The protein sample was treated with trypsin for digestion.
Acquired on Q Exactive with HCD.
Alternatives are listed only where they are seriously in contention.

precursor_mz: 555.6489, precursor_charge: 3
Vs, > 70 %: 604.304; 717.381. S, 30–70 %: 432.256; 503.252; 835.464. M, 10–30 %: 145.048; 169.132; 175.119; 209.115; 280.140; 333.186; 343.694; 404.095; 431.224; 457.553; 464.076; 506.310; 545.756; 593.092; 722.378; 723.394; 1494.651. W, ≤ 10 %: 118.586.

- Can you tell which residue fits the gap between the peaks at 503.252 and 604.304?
  Gap 101.052: threonine (T), residue mass 101.048.

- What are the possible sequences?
  1. AAHIISELILTAQER, probability 0.99

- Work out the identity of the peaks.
  175.119 = y1, 280.140 = b3, 503.252 = y4, 506.310 = b5, 604.304 = y5, 717.381 = y6, 722.378 = b7, 835.464 = b8

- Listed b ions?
  b3, b5, b7 and b8.